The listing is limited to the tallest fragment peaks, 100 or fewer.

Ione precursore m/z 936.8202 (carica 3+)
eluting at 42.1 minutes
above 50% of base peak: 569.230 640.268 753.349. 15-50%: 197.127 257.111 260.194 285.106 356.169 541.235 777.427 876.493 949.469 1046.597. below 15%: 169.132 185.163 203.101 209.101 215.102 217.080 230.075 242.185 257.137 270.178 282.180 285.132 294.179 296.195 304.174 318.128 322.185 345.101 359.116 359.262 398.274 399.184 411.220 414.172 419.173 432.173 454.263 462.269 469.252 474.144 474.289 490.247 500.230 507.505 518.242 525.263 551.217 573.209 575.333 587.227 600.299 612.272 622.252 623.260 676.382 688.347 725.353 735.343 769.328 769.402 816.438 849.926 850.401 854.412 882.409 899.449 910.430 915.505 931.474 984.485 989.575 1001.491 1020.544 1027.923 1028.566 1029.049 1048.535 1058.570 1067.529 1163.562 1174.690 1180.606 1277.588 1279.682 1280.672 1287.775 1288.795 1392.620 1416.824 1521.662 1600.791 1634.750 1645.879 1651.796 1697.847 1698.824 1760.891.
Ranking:
1. (+26)-EEFHALPVVDNDELKGIVTTTDVIK, 90%
Modifications: an acetaldehyde adduct on the N-terminus | Calculated mass: 2807.4593 Da | Precursor mass error: -7.3 ppm | Intensity explained: 81% | Bonds covered: 22 of 24 | From protein: CBS domain containing protein (Fjoh_1068, A5FL09) | Protein positions: 108-132 | Precursor neutral mass: 2807.439 Da
Peak annotations: y2 260.194, y3 359.262, y4 474.289, y5 575.333, y6 676.382, y7 777.427, y8 876.493, y9 989.575, y10 1046.597, y11 1174.690, y12 1287.775, y13 1416.824, y15 1645.879, y16 1760.891, b2 285.106, b3 432.173, b4 569.230, b5 640.268, b6 753.349, b7 850.401, b8 949.469, b9 1048.535, b10 1163.562, b11 1277.588, b12 1392.620, b13 1521.662, b14 1634.750, b16(2+) 910.430, y2-H2O 242.185, b4-H2O 551.217, b5-H2O 622.252, b6-H2O 735.343, a2 257.111, a4 541.235, a5 612.272, a6 725.353, a9 1020.544, int PV-CO 169.132, int PV 197.127, int TT 203.101, int HA 209.101, int VD 215.102, int TD 217.080, int DN 230.075, int FH-CO 257.137, int GIV 270.178, int ALP 282.180, int FH 285.132, int PVV 296.195, int TTD 318.128, int HAL 322.185, int DND 345.101, int FHA 356.169, int NDE 359.116, int KGIV 398.274, int PVVD 411.220, int EFH 414.172, int TTTD 419.173, int FHAL 469.252, int DNDE 474.144, int PVVDN 525.263

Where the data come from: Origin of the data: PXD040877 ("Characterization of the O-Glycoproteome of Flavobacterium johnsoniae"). organism=Flavobacterium johnsoniae UW101. Sample conditions: strain: UW101; material: soluble fraction; extract: SDS-PAGE gel bands, trypsin digest. The digest was prepared with trypsin. The instrument in this experiment was Orbitrap Fusion Lumos.